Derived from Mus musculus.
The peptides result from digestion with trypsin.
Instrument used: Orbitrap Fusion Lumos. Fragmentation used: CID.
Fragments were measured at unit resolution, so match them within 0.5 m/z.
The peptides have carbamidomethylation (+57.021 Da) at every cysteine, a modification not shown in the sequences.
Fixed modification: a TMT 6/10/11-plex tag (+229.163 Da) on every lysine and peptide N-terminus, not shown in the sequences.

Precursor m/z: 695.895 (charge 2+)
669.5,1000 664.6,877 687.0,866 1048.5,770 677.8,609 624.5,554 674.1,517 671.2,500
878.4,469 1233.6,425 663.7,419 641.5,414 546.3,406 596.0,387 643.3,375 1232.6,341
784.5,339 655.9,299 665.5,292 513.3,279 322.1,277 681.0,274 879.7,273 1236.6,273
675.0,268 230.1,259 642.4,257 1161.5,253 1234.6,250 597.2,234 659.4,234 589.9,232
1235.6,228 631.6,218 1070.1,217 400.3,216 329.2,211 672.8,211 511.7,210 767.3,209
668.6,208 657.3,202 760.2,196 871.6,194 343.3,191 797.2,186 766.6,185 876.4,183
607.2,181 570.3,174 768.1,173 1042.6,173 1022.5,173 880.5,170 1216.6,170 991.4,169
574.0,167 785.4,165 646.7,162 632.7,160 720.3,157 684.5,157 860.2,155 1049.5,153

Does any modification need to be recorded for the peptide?
Nope.

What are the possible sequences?
LGLGTISGNSSR
Estimated confidence: 0.99

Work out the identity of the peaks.
607.2,y6
720.3,y7
878.4,y9
991.4,y10
1048.5,y11
343.3,b1
400.3,b2
513.3,b3
570.3,b4
784.5,b6
871.6,b7
1042.6,b9
1216.6,b11
643.3,a5
687.0,precursor-H2O 2+
785.4,b6 13C
1049.5,y11 13C

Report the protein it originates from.
Myotubularin-related protein 13 (Sbf2, E9PXF8), residues 1119 to 1130.

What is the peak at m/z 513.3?
m/z 513.3: b3, the first 3 residues (LGL), charge 1+.

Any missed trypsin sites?
No.